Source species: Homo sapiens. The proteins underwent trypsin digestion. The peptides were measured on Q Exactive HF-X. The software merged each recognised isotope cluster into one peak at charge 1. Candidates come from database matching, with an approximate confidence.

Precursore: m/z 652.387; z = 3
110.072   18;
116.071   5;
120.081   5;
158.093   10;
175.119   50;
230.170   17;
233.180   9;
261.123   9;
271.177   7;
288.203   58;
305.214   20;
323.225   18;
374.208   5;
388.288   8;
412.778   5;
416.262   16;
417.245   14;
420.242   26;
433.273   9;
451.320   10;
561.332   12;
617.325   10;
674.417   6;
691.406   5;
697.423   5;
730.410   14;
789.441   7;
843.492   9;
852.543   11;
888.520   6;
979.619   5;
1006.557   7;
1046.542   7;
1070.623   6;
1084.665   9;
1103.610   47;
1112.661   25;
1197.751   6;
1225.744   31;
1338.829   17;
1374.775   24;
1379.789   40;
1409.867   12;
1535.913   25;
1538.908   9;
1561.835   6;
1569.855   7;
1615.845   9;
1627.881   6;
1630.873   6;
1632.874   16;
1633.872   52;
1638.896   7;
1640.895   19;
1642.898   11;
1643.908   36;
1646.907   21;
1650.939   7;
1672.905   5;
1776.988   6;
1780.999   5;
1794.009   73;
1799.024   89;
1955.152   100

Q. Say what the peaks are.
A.
158.093: y1-NH3
175.119: y1
271.177: y2-NH3
288.203: y2
305.214: intact tag
374.208: internal PYI
417.245: y3
420.242: b1
617.325: y5
730.410: y6
843.492: y7
852.543: b2
1006.557: y8
1084.665: a4
1103.610: y9
1112.661: b4
1197.751: a5
1225.744: b5
1338.829: b6
1409.867: b7
1535.913: y10
1538.908: b8
1955.152: p

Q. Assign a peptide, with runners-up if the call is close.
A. (tmtpro)-DK(tmtpro)PYILAEELR
ID confidence: confident
Other contenders: n/a

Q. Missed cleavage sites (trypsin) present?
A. No missed cleavages.

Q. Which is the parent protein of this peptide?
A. Alpha-actinin-2 (ACTN2, P35609), residues 841 to 851.

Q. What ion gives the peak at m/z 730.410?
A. The ion y6 gives the peak at m/z 730.410; it corresponds to the last 6 residues (LAEELR), charge 1+.

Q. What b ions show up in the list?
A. b1, b2, b4, b5, b6, b7 and b8.